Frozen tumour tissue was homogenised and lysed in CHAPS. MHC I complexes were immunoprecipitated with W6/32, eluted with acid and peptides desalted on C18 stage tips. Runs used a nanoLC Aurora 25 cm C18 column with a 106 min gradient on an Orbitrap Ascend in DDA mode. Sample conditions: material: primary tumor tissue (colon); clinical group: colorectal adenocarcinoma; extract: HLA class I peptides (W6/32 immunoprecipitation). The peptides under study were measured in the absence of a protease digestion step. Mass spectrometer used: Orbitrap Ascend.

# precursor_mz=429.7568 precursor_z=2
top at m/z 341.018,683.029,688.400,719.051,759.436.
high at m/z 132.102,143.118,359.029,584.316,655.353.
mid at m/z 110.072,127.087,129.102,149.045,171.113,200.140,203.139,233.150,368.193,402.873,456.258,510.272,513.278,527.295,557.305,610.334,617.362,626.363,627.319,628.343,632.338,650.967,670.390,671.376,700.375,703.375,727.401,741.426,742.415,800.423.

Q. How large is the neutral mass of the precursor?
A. Applying (m/z − 1.00728) × 2 yields 857.499 Da.

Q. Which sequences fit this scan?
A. VAAKAGQTL
Confidence: 0.99

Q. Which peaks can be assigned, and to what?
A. 132.102 = y1 | 143.118 = a2 | 171.113 = b2 | 233.150 = y2 | 617.362 = y6 | 626.363 = b7 | 670.390 = y7-H2O | 671.376 = y7-NH3 | 688.400 = y7 | 741.426 = y8-H2O | 742.415 = y8-NH3 | 759.436 = y8

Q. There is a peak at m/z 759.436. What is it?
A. That peak, m/z 759.436, is y8: the last 8 residues (AAKAGQTL), charge 1+.

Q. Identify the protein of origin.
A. ARF GTPase-activating protein GIT1 (GIT1, Q9Y2X7), residues 173 to 181.

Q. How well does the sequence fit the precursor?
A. By calculation the m/z is 429.7558, which means an error of +2.3 ppm.